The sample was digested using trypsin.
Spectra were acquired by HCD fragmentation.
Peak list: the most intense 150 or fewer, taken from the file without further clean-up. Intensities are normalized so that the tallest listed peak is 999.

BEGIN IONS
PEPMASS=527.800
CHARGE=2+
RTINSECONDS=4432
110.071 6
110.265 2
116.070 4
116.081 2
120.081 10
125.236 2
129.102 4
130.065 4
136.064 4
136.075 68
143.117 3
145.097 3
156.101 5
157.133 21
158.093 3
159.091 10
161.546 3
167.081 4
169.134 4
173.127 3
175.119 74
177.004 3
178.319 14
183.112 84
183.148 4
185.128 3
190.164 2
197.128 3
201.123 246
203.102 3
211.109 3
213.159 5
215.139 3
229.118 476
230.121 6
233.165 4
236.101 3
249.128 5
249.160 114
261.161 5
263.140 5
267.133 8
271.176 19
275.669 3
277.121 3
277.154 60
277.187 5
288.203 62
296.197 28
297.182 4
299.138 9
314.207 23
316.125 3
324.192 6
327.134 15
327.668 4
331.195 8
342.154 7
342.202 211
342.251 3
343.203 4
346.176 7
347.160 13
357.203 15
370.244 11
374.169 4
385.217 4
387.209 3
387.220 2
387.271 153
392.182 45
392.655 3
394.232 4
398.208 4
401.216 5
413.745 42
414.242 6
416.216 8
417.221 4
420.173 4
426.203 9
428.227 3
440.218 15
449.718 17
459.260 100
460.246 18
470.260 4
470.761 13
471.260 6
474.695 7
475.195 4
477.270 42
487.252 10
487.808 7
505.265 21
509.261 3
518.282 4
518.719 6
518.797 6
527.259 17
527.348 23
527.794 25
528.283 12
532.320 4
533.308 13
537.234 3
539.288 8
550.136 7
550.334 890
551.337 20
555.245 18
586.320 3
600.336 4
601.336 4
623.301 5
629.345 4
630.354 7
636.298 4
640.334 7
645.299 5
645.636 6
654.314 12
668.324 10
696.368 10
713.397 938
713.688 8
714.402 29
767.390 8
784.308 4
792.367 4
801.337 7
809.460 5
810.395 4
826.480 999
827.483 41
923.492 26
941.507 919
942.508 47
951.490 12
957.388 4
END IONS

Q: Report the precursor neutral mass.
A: Applying (m/z − 1.00728) × 2 yields 1053.585 Da.

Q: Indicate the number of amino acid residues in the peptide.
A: Residue count: 8.

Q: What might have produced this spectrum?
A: IDLYYVLR
Confidence: 99%

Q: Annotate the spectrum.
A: 136.075 [Imm-Y]; 158.093 [y1-NH3]; 175.119 [y1]; 201.123 [a2]; 211.109 [b2-H2O]; 213.159 [VL internal]; 229.118 [b2]; 230.121 [b2 isotope]; 249.160 [LY-CO internal]; 263.140 [YV internal]; 271.176 [y2-NH3]; 275.669 [y4++]; 277.154 [LY internal]; 288.203 [y2]; 299.138 [YY-CO internal]; 314.207 [a3]; 324.192 [b3-H2O]; 327.134 [YY internal]; 342.202 [b3]; 343.203 [b3 isotope]; 357.203 [y5++]; 370.244 [y3-NH3]; 387.271 [y3]; 392.182 [DLY internal]; 413.745 [y6++]; 414.242 [y6++ isotope]; 426.203 [YYV internal]; 440.218 [LYY internal]; 477.270 [a4]; 487.252 [b4-H2O]; 505.265 [b4]; 518.797 [prec-H2O++]; 532.320 [y4-H2O]; 533.308 [y4-NH3]; 539.288 [LYYV internal]; 550.334 [y4]; 551.337 [y4 isotope]; 555.245 [DLYY internal]; 640.334 [a5]; 668.324 [b5]; 696.368 [y5-NH3]; 713.397 [y5]; 714.402 [y5 isotope]; 767.390 [b6]; 809.460 [y6-NH3]; 826.480 [y6]; 827.483 [y6 isotope]; 923.492 [y7-H2O]; 941.507 [y7]; 942.508 [y7 isotope]

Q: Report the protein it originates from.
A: rRNA-processing protein EFG1 (AAT19DRAFT_16781, A0A2T0A4B6, Rhodotorula toruloides), residues 154 to 161 (shared; other genes: 3).

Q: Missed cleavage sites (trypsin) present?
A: No, none.

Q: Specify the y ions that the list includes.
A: y1, y2, y3, y4, y5, y6 and y7.

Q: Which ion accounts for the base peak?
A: Peak m/z 826.480 -> y6: the last 6 residues (LYYVLR), charge 1+.